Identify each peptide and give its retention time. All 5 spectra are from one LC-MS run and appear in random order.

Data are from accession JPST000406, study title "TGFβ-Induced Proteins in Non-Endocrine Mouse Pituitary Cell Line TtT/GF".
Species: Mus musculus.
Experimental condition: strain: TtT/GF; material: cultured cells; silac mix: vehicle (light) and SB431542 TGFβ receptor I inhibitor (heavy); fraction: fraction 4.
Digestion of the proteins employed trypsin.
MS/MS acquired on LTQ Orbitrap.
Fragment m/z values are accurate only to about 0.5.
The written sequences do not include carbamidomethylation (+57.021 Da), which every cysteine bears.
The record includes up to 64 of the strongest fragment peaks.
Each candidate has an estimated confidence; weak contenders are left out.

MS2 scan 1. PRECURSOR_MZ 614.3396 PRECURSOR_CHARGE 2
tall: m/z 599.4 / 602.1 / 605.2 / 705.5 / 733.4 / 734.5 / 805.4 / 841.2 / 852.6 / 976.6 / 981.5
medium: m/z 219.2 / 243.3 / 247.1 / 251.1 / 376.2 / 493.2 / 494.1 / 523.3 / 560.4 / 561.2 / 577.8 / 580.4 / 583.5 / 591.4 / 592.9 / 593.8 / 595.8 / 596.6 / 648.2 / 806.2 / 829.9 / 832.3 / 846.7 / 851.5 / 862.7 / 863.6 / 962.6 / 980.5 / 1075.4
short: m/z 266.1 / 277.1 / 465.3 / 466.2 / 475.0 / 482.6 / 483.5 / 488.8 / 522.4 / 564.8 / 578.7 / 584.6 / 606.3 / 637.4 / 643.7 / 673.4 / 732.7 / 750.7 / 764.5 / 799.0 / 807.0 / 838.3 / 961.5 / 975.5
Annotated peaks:
- 266.1: y2 +LK(+6)
- 591.4: y5 +PEV
- 648.2: y6 +G
- 705.5: y7 +G
- 852.6: y8 +F
- 981.5: y9 +E
- 564.8: y10 2+ +F
- 247.1: b2 +VF
- 376.2: b3 +E
- 523.3: b4 +F
- 580.4: b5 +G
- 637.4: b6 +G
- 734.5: b7 +P
- 863.6: b8 +E
- 962.6: b9 +V
- 1075.4: b10 +L
- 219.2: a2
- 605.2: parent-H2O 2+
ID: VFEFGGPEVLK(+6) [near certain]
tR = 66.2 min

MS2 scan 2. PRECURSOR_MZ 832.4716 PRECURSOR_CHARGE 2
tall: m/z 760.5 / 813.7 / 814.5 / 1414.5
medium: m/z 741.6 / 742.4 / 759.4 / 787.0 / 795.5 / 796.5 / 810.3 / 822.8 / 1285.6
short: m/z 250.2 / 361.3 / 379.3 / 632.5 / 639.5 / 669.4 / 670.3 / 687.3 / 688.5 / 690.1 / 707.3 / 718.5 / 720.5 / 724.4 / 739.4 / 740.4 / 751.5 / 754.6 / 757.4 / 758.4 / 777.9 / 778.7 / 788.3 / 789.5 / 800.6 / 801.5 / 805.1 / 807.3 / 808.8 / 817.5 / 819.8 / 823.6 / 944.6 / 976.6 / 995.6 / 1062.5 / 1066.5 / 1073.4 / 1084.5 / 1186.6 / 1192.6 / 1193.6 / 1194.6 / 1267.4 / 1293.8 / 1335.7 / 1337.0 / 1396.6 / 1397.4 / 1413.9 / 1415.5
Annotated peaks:
- 250.2: y2 +PK(+6)
- 379.3: y3 +E
- 720.5: y6 +ELV
- 995.6: y8 +FQ
- 1066.5: y9 +A
- 1194.6: y10 +Q
- 1293.8: y11 +V
- 669.4: b7
- 944.6: b9 +FQ
- 1073.4: b10 +E
- 1186.6: b11 +L
- 1285.6: b12 +V
- 1414.5: b13 +E
- 361.3: y3-H2O
- 1396.6: b13-H2O
- 1397.4: b13-H2O 13C
- 1415.5: b13 13C
ID: GLTVVQAFQELVEPK(+6) [near certain]
tR = 102.6 min

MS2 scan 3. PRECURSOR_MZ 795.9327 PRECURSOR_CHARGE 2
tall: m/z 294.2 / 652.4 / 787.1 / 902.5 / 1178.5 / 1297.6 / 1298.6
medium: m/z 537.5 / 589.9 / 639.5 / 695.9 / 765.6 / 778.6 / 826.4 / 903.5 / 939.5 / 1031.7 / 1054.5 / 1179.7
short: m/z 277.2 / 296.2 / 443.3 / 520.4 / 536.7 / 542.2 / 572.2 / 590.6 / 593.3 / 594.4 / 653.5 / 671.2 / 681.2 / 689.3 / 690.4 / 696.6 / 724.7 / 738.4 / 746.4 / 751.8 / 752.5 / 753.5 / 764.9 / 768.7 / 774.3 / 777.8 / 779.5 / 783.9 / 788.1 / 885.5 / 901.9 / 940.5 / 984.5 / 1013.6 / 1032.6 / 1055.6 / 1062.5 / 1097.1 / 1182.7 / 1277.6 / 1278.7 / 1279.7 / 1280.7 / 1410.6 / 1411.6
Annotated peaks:
- 294.2: y2 +LR(+6)
- 652.4: y5 +DQD
- 765.6: y6 +I
- 902.5: y7 +H
- 1031.7: y8 +E
- 1178.5: y9 +F
- 589.9: y9 2+
- 1277.6: y10 +V
- 639.5: y10 2+
- 695.9: y11 2+ +L
- 746.4: y12 2+ +T
- 689.3: b6
- 826.4: b7 +H
- 939.5: b8 +I
- 1054.5: b9 +D
- 1182.7: b10 +Q
- 1297.6: b11 +D
- 277.2: y2-NH3
- 520.4: y4-NH3
- 885.5: y7-NH3
- 1013.6: y8-H2O
- 296.2: b3-H2O
- 1279.7: b11-H2O
- 787.1: parent-H2O 2+
- 653.5: y5 13C
- 903.5: y7 13C
- 940.5: b8 13C
- 1032.6: y8 13C
- 1055.6: b9 13C
- 1179.7: y9 13C
- 1278.7: y10 13C
- 1298.6: b11 13C
ID: VTLVFEHIDQDLR(+6) [near certain]
tR = 66.2 min

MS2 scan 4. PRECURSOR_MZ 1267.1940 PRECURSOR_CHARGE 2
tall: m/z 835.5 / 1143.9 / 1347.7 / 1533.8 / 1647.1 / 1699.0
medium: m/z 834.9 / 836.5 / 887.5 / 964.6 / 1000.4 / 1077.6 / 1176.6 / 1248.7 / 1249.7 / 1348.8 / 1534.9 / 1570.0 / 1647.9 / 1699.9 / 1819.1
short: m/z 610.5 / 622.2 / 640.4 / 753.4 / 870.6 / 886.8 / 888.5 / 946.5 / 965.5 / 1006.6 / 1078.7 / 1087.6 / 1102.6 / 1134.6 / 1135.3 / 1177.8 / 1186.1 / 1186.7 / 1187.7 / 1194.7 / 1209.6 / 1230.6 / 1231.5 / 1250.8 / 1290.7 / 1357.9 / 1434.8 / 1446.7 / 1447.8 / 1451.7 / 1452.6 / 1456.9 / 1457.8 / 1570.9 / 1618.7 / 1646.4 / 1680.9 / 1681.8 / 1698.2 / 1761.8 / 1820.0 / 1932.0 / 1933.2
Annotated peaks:
- 610.5: y6
- 835.5: y9 +PGA
- 964.6: y10 +E
- 1077.6: y11 +L
- 1176.6: y12 +V
- 1290.7: y13 +N
- 1347.7: y14 +G
- 1446.7: y15 +V
- 1533.8: y16 +S
- 1647.1: y17 +I
- 1819.1: y19 +GD
- 1932.0: y20 +L
- 1143.9: y23 2+ +PEQ
- 887.5: b8
- 1087.6: b10 +IS
- 1186.7: b11 +V
- 1357.9: b13 +GN
- 1456.9: b14 +V
- 1570.0: b15 +L
- 1699.0: b16 +E
- 946.5: y10-H2O
- 870.6: b8-NH3
- 836.5: y9 13C
- 888.5: b8 13C
- 965.5: y10 13C
- 1078.7: y11 13C
- 1177.8: y12 13C
- 1187.7: b11 13C
- 1348.8: y14 13C
- 1447.8: y15 13C
- 1457.8: b14 13C
- 1534.9: y16 13C
- 1570.9: b15 13C
- 1647.9: y17 13C
- 1699.9: b16 13C
- 1820.0: y19 13C
- 1933.2: y20 13C
ID: LK(+6)PEQLGDISVGNVLEPGAGAVMAR(+6) [near certain]
tR = 75.7 min

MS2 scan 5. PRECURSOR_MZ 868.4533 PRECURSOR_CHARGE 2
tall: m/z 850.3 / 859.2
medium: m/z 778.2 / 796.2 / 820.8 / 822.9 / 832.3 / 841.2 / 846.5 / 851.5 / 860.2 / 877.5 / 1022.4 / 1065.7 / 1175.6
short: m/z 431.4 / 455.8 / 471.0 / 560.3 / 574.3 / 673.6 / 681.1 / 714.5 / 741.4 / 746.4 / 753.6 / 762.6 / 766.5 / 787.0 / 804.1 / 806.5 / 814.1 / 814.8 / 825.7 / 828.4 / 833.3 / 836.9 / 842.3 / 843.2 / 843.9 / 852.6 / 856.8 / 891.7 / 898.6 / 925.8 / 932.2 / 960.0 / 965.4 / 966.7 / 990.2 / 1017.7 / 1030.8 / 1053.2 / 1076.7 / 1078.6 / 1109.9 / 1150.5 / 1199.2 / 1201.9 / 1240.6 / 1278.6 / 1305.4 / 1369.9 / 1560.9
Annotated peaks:
- 431.4: y3 +SYR(+6)
- 560.3: y4 +E
- 820.8: y6 +FI
- 877.5: y7 +G
- 1240.6: y10 +SYI
- 1369.9: y11 +E
- 746.4: b7
- 898.6: b9-H2O
- 859.2: parent-H2O 2+
ID: GPIVESYIGFIESYR(+6) [near certain]
tR = 93.8 min